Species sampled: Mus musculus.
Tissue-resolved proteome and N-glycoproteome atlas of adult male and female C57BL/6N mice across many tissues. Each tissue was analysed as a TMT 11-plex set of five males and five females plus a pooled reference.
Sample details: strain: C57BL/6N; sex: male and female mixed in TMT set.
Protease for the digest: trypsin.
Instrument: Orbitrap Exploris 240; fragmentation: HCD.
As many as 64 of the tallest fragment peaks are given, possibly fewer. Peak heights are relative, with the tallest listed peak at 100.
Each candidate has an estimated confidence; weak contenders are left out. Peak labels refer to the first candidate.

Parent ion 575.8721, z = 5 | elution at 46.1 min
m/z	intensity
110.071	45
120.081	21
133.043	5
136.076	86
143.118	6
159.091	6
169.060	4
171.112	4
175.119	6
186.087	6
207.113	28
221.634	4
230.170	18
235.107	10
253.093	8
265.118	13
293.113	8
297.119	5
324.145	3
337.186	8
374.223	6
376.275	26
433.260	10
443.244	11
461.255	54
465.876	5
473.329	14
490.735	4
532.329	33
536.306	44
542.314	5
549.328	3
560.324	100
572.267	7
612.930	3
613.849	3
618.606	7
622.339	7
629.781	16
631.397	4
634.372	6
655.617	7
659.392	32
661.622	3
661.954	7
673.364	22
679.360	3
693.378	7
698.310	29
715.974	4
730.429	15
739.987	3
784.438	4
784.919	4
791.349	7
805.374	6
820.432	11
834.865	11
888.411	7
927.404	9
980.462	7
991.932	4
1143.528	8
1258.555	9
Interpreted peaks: 376.275 (y1) | 536.306 (y2) | 673.364 (y3) | 337.186 (y3²⁺) | 820.432 (y4) | 980.462 (y5) | 490.735 (y5²⁺) | 1143.528 (y6) | 572.267 (y6²⁺) | 1258.555 (y7) | 629.781 (y7²⁺) | 698.310 (y8²⁺) | 465.876 (y8³⁺) | 791.349 (y9²⁺) | 834.865 (y10²⁺) | 927.404 (y12²⁺) | 618.606 (y12³⁺) | 991.932 (y13²⁺) | 661.622 (y13³⁺) | 715.974 (y14³⁺) | 374.223 (b2) | 461.255 (b3) | 560.324 (b4) | 659.392 (b5) | 730.429 (b6) | 443.244 (b3-H2O) | 542.314 (b4-H2O) | 433.260 (a3) | 532.329 (a4) | 631.397 (a5) | 143.118 (internal VA-CO) | 171.112 (internal VA) | 186.087 (internal GQ) | 207.113 (internal AY-CO) | 235.107 (internal AY) | 253.093 (internal HD) | 265.118 (internal YE-CO) | 293.113 (internal YE) | 324.145 (internal WH) | 110.071 (H immonium) | 120.081 (F immonium) | 133.043 (C(cam) immonium) | 136.076 (Y immonium) | 159.091 (W immonium) | 230.170 (intact tag) | 661.954 (y13³⁺ M+1)
Possible sequences:
1. [TMT6plex]-GSSVVAYEGQSWHDYC[Carbamidomethyl]FHC[Carbamidomethyl]K[TMT6plex] (99%)
PTMs: a TMT 6/10/11-plex tag on the N-terminus, carbamidomethylation on C16, carbamidomethylation on C19 and a TMT 6/10/11-plex tag on K20
Elemental formula: C122[13C]8H185N31[15N]2O37S2
Theoretical neutral mass: 2874.3260 Da
Precursor error: -0.6 ppm
Cleavages seen: 17 of 19
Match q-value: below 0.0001
Source protein: Four and a half LIM domains protein 1 (Fhl1, P97447)
Location: 234-253
Observed mass: 2874.324 Da
Residues the ladder does not order: G1-S2, G9-Q10